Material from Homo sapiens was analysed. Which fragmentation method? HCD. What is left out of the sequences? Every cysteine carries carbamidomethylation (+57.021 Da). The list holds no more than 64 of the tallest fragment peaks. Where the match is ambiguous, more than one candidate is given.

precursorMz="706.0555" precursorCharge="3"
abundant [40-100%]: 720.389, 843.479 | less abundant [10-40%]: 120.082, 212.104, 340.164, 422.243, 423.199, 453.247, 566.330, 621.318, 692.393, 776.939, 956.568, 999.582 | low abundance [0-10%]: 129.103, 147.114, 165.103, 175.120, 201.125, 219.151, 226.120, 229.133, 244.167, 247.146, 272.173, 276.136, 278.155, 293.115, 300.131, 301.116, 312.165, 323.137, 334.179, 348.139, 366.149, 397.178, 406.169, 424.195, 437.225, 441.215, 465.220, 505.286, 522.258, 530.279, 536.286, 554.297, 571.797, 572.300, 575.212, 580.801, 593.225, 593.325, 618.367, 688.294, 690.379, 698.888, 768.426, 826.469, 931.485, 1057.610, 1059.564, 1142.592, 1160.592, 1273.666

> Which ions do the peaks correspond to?
y(1)+ = 147.114, y(2)+ = 278.155, y(4)+ = 505.286, y(5)+ = 618.367, y(7)+ = 843.479, y(7)++ = 422.243, y(8)+ = 956.568, y(9)+ = 1057.610, y(12)++ = 698.888, b(4)+ = 522.258, b(5)+ = 621.318, b(6)+ = 720.389, b(8)+ = 931.485, b(9)++ = 530.279, b(10)+ = 1160.592, b(10)++ = 580.801, b(11)+ = 1273.666, y(1)-H2O+ = 129.103, y(12)-NH3++ = 690.379, b(10)-H2O+ = 1142.592, b(10)-H2O++ = 571.797, a(5)+ = 593.325, a(6)+ = 692.393, int PN = 212.104, int FV-CO = 219.151, int PQ = 226.120, int FV = 247.146, int SFV = 334.179, int PNQ = 340.164, int MSF-H2O = 348.139, int MSF = 366.149, int PQLN = 453.247, int MSFV = 465.220, int PNQTL = 554.297, int PQLNI = 566.330, Imm-F = 120.082, b(10)-H2O++ M+1 = 572.300

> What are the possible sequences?
#1 RMSFVVPNQTLPQLNIMK, 99%

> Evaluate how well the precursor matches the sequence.
With a calculated m/z of 706.0517, the error comes to +5.4 ppm.

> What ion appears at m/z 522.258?
The peak at m/z 522.258 belongs to b(4)+, i.e. the first 4 residues (RMSF), charge 1+.

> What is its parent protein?
Inositol polyphosphate 5-phosphatase OCRL (OCRL, Q01968), residues 396 to 413.